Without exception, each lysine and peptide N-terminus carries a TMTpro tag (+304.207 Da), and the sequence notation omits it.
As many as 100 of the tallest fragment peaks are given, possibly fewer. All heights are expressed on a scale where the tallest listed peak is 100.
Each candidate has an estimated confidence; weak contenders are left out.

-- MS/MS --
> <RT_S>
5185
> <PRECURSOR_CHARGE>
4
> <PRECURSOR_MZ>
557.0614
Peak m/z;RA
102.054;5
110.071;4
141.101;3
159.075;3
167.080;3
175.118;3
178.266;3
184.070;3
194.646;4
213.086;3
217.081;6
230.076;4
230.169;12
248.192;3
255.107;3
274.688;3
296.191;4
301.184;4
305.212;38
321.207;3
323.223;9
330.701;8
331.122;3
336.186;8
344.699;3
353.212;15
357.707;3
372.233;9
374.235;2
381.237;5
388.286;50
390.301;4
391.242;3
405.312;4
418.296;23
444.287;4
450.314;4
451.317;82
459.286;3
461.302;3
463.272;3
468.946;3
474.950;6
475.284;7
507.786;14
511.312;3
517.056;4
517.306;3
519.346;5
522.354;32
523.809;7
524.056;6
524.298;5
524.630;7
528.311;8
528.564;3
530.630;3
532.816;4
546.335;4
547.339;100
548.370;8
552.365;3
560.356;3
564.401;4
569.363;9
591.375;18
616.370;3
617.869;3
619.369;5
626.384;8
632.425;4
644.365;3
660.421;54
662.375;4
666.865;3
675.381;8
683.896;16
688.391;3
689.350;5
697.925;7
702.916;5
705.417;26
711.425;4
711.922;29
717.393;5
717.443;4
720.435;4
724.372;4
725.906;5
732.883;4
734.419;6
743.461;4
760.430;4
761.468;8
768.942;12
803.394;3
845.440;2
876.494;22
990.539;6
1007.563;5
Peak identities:
imm E: 102.054
internal-TD: 217.081
internal-DN: 230.076
y3-H3PO4++: 296.191
intact tag: 305.212
internal-TDN: 331.122
y4-H3PO4++: 353.212
a1: 390.301
b1: 418.296
y1: 451.317
a2: 519.346
y2: 522.354
b2: 547.339
y5-H3PO4++: 569.363
y3-H3PO4: 591.375
y6-H3PO4++: 626.384
a3: 632.425
b3: 660.421
internal-DNK: 662.375
y7-H3PO4++: 683.896
y3: 689.350
b7-H2O++: 702.916
y4-H3PO4: 705.417
b7++: 711.922
y7-NH3++: 724.372
y7++: 732.883
y8-H3PO4++: 734.419
b4-H2O: 743.461
b8-NH3++: 760.430
b4: 761.468
b8++: 768.942
y4: 803.394
b5: 876.494
b6: 990.539
Interpretation: LEITDNKNS(ph)AK - near certain, 99%
Modifications: phosphorylation on S9 | Formula: C75[13C]21H165N18[15N]6O32P | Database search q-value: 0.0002

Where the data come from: The sample: fraction: 5. Proteolytic enzyme: trypsin. Fragmentation mode: HCD.